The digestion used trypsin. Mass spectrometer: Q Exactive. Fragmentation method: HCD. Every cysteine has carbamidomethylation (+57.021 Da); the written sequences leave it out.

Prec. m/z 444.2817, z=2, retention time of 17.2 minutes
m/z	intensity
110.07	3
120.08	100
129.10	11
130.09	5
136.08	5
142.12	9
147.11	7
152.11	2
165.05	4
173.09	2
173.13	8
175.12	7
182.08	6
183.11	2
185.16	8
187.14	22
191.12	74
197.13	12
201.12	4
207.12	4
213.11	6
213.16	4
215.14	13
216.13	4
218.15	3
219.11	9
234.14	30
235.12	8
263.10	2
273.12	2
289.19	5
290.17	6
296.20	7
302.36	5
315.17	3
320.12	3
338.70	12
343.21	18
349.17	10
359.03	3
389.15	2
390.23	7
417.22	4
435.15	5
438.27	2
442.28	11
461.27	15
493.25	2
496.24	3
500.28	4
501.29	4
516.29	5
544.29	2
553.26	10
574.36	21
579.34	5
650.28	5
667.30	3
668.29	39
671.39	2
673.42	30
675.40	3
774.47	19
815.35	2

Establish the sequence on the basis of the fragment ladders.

The precursor appears at m/z 444.2817 with charge 2+; its neutral mass is 886.549 Da.

y ladder from the C-terminus, baseline water + proton = 19.018:
y1 147.11: +128.09 = K
y2 218.15: +71.04 = A
y3 289.19: +71.04 = A
y4 390.23: +101.04 = T
y5 461.27: +71.04 = A
y6 574.36: +113.09 = L/I
y7 673.42: +99.06 = V
y8 774.47: +101.05 = T
Spacing between the final y ion and MH+: 113.09 = L/I

Matched peptide: ITVIATAAK. Calculated mass: 886.549 Da. Telling L from I takes more than these masses.

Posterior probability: 99%
Peaks accounted for: y7+ = 673.42, a2+ = 187.14, y6+ = 574.36, y8+ = 774.47, y5+ = 461.27, b2+ = 215.14, b2-H2O+ = 197.13, y1-H2O+ = 129.10, y4+ = 390.23, y1+ = 147.11, b3-H2O+ = 296.20, y3+ = 289.19, y1-NH3+ = 130.09, y2-NH3+ = 201.12, y2+ = 218.15, ATAA internal = 315.17